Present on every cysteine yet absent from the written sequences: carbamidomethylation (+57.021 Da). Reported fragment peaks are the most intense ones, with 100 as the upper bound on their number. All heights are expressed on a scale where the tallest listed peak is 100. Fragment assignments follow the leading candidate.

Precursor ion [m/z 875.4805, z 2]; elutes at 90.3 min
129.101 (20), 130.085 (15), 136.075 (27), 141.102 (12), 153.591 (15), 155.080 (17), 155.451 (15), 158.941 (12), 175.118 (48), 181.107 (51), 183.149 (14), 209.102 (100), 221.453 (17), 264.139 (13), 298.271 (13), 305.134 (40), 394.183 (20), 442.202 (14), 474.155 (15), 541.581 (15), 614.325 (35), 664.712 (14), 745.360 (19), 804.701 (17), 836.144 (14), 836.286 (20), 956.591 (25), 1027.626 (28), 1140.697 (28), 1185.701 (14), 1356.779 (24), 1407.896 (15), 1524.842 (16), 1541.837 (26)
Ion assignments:
175.118  y1+
181.107  a2+
209.102  b2+
305.134  b3-H2O+
394.183  b4+
956.591  y9+
1027.626  y10+
1140.697  y11+
1356.779  y13+
1524.842  y15-NH3+
1541.837  y15+
Best candidate: HANATDLAAVLTNLVAR [90%]
PTMs: none
Theoretical neutral mass: 1748.9533 Da
Intensity explained: 51%
Bond coverage: 6 of 16
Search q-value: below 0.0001
From protein: Putative general secretion pathway protein D (NITMOv2_4575, A0A0K2GJ26)
Protein's organism: Nitrospira moscoviensis
Observed mass: 1748.946 Da

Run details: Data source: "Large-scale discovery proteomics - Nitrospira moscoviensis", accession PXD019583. The sample derives from Nitrospira moscoviensis. Sample conditions: run type: fraction series; strain: M-1; genome: NZ_CP011801.1; material: cells; medium: NOB mineral salts medium with nitrite; setting: membrane bioreactor, steady state; extract: soluble protein fraction, high pH reversed-phase fractionated; fraction: high pH fraction 8. Digestion: trypsin. Recorded on Q Exactive.